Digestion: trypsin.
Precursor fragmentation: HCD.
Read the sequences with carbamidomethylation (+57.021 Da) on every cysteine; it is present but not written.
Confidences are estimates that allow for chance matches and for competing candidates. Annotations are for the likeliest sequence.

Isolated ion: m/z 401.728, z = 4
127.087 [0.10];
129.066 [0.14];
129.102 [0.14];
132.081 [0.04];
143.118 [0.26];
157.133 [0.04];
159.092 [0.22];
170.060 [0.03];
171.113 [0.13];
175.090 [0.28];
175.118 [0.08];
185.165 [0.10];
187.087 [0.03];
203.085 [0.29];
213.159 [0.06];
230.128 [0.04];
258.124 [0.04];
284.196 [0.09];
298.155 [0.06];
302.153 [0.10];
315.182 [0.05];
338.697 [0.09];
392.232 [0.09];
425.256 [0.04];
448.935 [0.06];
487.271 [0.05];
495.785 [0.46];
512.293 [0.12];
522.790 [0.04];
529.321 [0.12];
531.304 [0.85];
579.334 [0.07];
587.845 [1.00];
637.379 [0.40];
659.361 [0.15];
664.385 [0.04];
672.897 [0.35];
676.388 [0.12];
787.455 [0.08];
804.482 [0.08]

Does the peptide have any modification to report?
No, there is none to report.

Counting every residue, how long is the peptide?
14 residues long.

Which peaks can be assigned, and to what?
175.118,y1
529.321,y4
676.388,y5
338.697,y5++
804.482,y6
495.785,y7++
531.304,y8++
587.845,y9++
392.232,y9+++
637.379,y10++
425.256,y10+++
672.897,y11++
448.935,y11+++
129.066,b2
512.293,y4-NH3
659.361,y5-NH3
787.455,y6-NH3
487.271,y7-NH3++
522.790,y8-NH3++
579.334,y9-NH3++
664.385,y11-NH3++
143.118,int(AV-CO)
171.113,int(AV)
175.090,int(AM-CO)
185.165,int(VL-CO)
203.085,int(AM)
213.159,int(VL)
230.128,int(AW-CO)
258.124,int(AW)
284.196,int(AVL)
302.153,int(MAV)
315.182,int(WK)
159.092,imm. W

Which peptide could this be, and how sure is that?
GAMAVLAWKFPRTR, high

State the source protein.
Alpha-N-acetylneuraminide alpha-2,8-sialyltransferase (ST8SIA1, Q92185), residues 14 to 27.